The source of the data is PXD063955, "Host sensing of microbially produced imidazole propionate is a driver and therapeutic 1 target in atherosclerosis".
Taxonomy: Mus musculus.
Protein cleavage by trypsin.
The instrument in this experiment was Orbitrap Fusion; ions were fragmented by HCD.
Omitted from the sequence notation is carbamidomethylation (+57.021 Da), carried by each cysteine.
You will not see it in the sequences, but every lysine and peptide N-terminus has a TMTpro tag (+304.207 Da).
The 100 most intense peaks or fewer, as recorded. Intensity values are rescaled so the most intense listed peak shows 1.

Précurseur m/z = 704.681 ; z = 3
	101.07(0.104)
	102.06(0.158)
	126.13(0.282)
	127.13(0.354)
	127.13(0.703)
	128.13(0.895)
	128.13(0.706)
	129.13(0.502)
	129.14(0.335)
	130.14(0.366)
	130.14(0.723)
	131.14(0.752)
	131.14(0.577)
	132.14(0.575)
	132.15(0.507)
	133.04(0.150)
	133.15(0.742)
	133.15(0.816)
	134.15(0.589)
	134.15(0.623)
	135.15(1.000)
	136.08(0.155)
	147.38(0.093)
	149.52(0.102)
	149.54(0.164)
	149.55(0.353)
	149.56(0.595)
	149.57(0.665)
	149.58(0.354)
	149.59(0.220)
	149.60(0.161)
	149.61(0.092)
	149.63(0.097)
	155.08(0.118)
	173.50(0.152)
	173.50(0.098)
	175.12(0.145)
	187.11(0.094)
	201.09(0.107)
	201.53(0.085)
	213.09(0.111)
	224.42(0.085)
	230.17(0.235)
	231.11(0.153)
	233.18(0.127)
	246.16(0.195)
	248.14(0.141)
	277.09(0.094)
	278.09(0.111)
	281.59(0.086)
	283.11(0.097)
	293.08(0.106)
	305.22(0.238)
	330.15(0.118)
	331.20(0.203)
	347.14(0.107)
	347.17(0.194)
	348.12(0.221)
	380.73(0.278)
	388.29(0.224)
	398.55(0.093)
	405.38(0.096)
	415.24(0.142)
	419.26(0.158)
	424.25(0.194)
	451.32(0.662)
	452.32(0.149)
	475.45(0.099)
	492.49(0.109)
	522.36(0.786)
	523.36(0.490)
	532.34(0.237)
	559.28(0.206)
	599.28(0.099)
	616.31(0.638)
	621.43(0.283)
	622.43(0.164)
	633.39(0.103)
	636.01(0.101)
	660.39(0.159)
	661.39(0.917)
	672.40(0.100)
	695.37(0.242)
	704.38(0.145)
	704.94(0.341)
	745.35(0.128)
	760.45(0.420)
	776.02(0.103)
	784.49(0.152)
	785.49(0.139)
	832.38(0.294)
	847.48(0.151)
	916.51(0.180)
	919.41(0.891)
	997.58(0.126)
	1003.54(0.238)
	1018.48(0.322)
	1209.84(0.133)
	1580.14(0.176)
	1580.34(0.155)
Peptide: NLEVSSCVSSEGPSEAR (confidence 0.99)
Modifications: only the fixed ones; Chemical formula: C79[13C]7H143N23[15N]2O34S; Share of listed intensity explained: 58%; Bond coverage: 13 of 16; Species: Mus musculus; Precursor neutral mass: 2111.021 Da; Residues whose order the peaks leave open: S6-C7, P13-E15
What each peak is:
135.15: reporter
661.39: b3
128.13: reporter
919.41: y9
133.15: reporter
131.14: reporter
133.15: reporter
130.14: reporter
128.13: reporter
127.13: reporter
616.31: y6
134.15: reporter
134.15: reporter
131.14: reporter
132.14: reporter
132.15: reporter
129.13: reporter
760.45: b4
130.14: reporter
127.13: reporter
129.14: reporter
1018.48: y10
832.38: y8
126.13: reporter
305.22: whole tag
532.34: b2
559.28: y5
246.16: y2
916.51: b6-18
419.26: b1
102.06: Imm-E
847.48: b5
133.04: Imm-C(cam)
175.12: y1
745.35: y7
347.14: internal-SCV
633.39: a3
599.28: y6-17